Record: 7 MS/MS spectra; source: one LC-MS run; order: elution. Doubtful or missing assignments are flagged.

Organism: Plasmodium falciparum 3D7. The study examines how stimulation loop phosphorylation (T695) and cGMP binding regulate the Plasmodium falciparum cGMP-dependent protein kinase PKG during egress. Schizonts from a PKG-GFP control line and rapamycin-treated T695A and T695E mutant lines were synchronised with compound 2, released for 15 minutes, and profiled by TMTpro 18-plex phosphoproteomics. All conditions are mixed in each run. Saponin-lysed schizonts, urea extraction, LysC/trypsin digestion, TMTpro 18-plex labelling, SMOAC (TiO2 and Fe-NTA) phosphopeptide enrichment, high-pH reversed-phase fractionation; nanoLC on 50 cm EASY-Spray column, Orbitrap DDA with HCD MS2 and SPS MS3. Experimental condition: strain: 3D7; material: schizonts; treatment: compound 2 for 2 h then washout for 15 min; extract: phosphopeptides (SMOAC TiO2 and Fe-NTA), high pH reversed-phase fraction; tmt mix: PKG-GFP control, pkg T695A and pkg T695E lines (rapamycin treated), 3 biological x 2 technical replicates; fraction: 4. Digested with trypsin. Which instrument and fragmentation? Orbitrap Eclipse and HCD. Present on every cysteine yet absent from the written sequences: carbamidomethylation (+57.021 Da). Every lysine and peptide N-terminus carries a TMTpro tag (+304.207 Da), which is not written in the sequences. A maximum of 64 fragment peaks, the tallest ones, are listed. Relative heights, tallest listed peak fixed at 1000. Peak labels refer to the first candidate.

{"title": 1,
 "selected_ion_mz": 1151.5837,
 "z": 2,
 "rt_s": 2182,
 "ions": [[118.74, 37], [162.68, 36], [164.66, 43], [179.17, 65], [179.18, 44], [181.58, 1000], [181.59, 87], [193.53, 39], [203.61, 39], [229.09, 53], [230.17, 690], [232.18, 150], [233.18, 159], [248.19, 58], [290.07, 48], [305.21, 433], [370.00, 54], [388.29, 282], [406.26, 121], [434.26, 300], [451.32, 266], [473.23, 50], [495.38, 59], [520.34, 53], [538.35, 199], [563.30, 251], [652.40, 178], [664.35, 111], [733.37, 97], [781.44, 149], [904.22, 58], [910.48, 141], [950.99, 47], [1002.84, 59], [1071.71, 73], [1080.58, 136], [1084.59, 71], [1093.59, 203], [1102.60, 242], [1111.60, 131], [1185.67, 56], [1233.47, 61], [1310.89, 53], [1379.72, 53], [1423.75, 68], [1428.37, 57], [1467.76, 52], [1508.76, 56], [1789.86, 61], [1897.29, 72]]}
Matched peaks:
305.21: cleaved tag
406.26: a1
434.26: b1
451.32: y1
520.34: y2-H2O
538.35: y2
563.30: b2
652.40: y3
664.35: b3
733.37: b4-H3PO4
781.44: y4
910.48: y5
1102.60: p-H3PO4 2+
1423.75: b7-H3PO4
Possible identities:
* EETS[+79.9663]EKEENSK (confidence 98%)
Formula: C75[13C]21H160N17[15N]6O38P; Monoisotopic mass: 2301.1559 Da; Taxon: Plasmodium falciparum; Residues whose order the peaks leave open: S4-K6

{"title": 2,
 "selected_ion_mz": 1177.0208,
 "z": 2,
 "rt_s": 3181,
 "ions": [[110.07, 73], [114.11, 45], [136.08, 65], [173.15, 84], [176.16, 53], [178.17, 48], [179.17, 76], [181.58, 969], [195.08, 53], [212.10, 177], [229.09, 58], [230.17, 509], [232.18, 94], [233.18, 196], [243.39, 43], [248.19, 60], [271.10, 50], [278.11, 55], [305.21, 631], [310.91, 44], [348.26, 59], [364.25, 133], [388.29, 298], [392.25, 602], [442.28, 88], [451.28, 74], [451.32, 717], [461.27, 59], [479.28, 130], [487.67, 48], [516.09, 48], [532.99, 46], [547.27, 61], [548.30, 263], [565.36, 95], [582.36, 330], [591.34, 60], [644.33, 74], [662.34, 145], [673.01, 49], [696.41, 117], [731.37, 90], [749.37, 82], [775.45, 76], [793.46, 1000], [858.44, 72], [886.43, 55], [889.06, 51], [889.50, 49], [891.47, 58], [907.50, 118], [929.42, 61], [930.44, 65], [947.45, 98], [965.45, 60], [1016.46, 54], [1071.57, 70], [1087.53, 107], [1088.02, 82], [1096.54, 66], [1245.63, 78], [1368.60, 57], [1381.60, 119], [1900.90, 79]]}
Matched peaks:
136.08: immonium Y
212.10: int. NP
278.11: int. YN
305.21: cleaved tag
364.25: a1
392.25: b1
451.28: a2
451.32: y1
461.27: b2-H2O
479.28: b2
548.30: b3-H3PO4
582.36: y2
662.34: b4-H3PO4
696.41: y3
749.37: b5-H3PO4
775.45: y4-H2O
793.46: y4
907.50: y5
Possible identities:
* SSS[+79.9663]NSM[+15.9949]DSSYNPNMK (confidence 55%)
* SSSNS[+79.9663]M[+15.9949]DSSYNPNMK (confidence 30%)
* SSSNSM[+15.9949]DS[+79.9663]SYNPNMK (confidence 5%)
Taxon: Plasmodium falciparum

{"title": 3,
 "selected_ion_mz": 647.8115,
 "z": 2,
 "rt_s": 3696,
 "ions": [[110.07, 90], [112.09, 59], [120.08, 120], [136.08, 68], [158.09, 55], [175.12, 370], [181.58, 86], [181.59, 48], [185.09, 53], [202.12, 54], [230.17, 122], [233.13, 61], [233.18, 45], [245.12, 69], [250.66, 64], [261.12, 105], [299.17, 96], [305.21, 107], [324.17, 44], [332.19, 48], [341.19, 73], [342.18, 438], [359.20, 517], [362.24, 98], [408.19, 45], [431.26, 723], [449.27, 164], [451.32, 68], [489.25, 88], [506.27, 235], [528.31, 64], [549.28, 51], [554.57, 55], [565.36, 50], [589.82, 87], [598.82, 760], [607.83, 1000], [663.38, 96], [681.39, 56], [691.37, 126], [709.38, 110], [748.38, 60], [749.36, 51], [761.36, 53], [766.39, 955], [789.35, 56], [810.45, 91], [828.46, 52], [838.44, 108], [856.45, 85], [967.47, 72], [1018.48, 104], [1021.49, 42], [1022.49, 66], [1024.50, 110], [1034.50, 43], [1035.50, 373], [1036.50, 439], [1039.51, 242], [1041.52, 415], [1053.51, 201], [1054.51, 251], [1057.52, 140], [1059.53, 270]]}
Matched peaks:
112.09: immonium R-NH3
120.08: immonium F
136.08: immonium Y
158.09: y1-NH3
175.12: y1
185.09: int. PS
233.13: int. PY-CO
245.12: y2-NH3
261.12: int. PY
305.21: cleaved tag
341.19: y3-H2O
342.18: y3-NH3
359.20: y3
362.24: b1
408.19: int. PYF
431.26: b2-H3PO4
489.25: y4-NH3
506.27: y4
528.31: b3-H3PO4
598.82: p-H3PO4 2+
691.37: b4-H3PO4
748.38: y6-H2O
749.36: y6-NH3
761.36: a4
766.39: y6
789.35: b4
838.44: b5-H3PO4
Possible identities:
* GS[+79.9663]PYFPSR (confidence 99%)
Formula: C50[13C]7H85N12[15N]2O18P; Monoisotopic mass: 1293.6079 Da; Taxon: Plasmodium falciparum; Residues whose order the peaks leave open: P3-Y4, P6-S7

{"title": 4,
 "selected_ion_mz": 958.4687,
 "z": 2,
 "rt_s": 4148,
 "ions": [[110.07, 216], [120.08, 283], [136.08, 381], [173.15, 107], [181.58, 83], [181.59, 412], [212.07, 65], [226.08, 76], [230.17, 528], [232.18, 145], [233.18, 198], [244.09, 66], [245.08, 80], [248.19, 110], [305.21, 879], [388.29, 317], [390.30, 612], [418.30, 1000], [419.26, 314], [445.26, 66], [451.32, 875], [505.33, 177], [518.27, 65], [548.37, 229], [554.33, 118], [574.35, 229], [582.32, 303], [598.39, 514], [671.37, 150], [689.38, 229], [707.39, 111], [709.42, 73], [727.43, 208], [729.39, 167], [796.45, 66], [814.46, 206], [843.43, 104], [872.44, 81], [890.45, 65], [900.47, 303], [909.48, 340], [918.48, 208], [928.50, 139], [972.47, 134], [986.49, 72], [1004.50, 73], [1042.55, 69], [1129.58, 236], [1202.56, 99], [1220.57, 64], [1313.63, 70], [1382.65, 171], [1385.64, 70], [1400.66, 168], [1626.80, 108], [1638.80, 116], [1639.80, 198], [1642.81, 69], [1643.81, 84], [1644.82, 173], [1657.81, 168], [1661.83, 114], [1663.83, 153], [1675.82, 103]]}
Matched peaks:
120.08: immonium F
305.21: cleaved tag
390.30: a1
418.30: b1
451.32: y1
505.33: b2
574.35: b3-H3PO4
598.39: y2
689.38: b4-H3PO4
709.42: y3-H2O
727.43: y3
796.45: y4-H2O
814.46: y4
890.45: b6-H3PO4
909.48: p-H3PO4 2+
928.50: y5
1004.50: b7-H3PO4
1042.55: y6
1129.58: y7
1220.57: b9-H3PO4
1313.63: y9-H3PO4
1400.66: y10-H3PO4
Possible identities:
* ISS[+79.9663]DSNNSEFK (confidence 75%)
* ISSDS[+79.9663]NNSEFK (confidence 25%)
Taxon: Plasmodium falciparum

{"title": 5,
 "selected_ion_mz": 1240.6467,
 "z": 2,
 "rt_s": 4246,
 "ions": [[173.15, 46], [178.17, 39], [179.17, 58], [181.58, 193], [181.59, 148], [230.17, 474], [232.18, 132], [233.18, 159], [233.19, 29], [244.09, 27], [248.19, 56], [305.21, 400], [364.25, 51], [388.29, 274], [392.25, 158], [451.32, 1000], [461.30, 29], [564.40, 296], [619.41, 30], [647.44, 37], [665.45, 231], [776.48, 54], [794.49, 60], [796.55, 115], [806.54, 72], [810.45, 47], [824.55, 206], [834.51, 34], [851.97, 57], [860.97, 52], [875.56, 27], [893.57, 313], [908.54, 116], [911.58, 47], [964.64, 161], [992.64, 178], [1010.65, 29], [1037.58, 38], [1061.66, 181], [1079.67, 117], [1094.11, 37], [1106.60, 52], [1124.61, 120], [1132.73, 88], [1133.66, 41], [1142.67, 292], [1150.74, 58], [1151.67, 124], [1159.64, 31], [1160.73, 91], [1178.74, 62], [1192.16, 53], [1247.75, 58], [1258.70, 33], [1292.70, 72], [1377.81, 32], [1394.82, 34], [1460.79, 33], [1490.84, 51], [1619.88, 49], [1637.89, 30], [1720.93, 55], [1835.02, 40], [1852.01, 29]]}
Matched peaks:
244.09: int. EN
305.21: cleaved tag
364.25: a1
392.25: b1
451.32: y1
564.40: y2
619.41: int. KSV
647.44: y3-H2O
665.45: y3
776.48: y4-H2O
794.49: y4
796.55: a2
806.54: b2-H2O
824.55: b2
893.57: b3-H2O
908.54: y5
911.58: b3
992.64: b4-H2O
1010.65: b4
1037.58: y6
1079.67: b5-H3PO4
1106.60: y7-H3PO4
1159.64: b5-H2O
1178.74: b6-H3PO4
1258.70: b6-H2O
Possible identities:
* SKSVS[+79.9663]VS[+79.9663]ENETIK (confidence 60%)
* SKS[+79.9663]VSVS[+79.9663]ENETIK (confidence 35%)
Taxon: Plasmodium falciparum

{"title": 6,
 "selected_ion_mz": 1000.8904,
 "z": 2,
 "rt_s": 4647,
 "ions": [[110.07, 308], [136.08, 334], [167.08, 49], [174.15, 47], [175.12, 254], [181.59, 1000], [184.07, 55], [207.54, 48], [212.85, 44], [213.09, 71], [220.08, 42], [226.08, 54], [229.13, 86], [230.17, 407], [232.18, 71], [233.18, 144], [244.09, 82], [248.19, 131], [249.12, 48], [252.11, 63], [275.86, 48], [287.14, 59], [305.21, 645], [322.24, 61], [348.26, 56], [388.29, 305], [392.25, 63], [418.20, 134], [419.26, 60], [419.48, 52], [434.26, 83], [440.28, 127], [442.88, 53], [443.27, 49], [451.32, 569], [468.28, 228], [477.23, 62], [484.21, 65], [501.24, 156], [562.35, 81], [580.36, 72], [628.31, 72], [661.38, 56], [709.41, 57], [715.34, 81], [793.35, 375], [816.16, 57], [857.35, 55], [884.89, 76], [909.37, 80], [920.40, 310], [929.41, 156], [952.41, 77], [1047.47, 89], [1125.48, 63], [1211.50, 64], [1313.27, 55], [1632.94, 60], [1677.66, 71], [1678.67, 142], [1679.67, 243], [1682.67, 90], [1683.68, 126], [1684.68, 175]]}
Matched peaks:
136.08: immonium Y
175.12: y1
287.14: y2-NH3
305.21: cleaved tag
418.20: y3
440.28: a1
468.28: b1
501.24: y4-CH4SO
628.31: b2
715.34: b3
793.35: y6-CH4SO
857.35: y6
Possible identities:
* YCSFS[+79.9663]DYEM[+15.9949]NER (confidence 85%)
Formula: C75[13C]7H119N18[15N]2O32PS2; Monoisotopic mass: 1999.7654 Da; Taxon: Plasmodium falciparum; Residues whose order the peaks leave open: F4-D6, Y7-M9, N10-E11

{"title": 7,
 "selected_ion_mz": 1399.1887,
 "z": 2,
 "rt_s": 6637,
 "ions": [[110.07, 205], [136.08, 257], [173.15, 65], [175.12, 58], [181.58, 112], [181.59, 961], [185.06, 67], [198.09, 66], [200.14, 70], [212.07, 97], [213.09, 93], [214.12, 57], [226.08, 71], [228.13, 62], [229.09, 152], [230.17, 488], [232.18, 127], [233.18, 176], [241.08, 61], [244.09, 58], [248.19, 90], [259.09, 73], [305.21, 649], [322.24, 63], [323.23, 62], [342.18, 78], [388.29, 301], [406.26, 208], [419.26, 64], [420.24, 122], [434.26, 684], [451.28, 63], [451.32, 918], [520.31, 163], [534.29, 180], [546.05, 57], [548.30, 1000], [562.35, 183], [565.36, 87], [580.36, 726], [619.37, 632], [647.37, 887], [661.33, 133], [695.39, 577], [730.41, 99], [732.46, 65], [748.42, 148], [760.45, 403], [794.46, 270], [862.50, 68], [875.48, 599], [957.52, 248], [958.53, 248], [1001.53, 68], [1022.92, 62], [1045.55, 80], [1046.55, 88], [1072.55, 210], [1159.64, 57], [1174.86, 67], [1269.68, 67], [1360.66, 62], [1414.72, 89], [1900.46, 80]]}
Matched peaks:
136.08: immonium Y
200.14: int. NI-CO
214.12: int. NV
228.13: int. NI
229.09: int. NN
305.21: cleaved tag
342.18: int. NNI
406.26: a1
434.26: b1
451.32: y1
520.31: a2
548.30: b2
562.35: y2-H2O
580.36: y2
619.37: a3
647.37: b3
695.39: y3
732.46: a4
760.45: b4
794.46: y4
875.48: b5
957.52: y5
958.53: b6-H2O
1045.55: b7-H3PO4
1046.55: b7-H3PO4 13C
1072.55: y6
Possible identities:
* ENVIDTS[+79.9663]LQNNIDYVDEK (confidence 65%)
* ENVIDT[+79.9663]SLQNNIDYVDEK (confidence 35%)